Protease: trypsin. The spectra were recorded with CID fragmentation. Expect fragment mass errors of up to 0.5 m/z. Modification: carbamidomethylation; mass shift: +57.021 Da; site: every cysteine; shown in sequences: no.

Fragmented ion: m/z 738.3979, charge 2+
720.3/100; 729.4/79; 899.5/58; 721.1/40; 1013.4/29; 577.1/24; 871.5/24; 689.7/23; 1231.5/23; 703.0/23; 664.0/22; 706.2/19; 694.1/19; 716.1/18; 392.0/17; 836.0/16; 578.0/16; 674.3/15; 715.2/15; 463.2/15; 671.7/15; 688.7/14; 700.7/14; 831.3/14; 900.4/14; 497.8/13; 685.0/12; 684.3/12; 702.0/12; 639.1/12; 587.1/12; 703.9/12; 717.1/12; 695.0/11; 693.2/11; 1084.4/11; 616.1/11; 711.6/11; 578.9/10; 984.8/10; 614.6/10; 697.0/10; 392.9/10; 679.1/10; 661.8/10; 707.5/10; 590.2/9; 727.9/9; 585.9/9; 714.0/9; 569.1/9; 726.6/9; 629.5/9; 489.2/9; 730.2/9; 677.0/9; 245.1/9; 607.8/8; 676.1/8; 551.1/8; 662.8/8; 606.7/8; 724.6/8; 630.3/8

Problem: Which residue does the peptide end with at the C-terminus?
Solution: Lysine, i.e. K.

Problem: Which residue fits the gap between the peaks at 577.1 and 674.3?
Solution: Subtraction gives 97.2, which matches the residue mass of proline (P) (97.1).

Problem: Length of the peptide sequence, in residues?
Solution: Length: 14 residues.

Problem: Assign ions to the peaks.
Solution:
489.2  y(5)
590.2  y(6) +T
899.5  y(9) +PVL
1013.4  y(10) +N
1084.4  y(11) +A
1231.5  y(12) +F
245.1  b(2) +[Delta:H(2)C(2)]-AF
392.0  b(3) +F
463.2  b(4) +A
577.1  b(5) +N
674.3  b(6) +P
729.4  prec-H2O++
900.4  y(9) iso1

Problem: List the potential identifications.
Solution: [Delta:H(2)C(2)]-AFFANPVLTGAVDK (probable)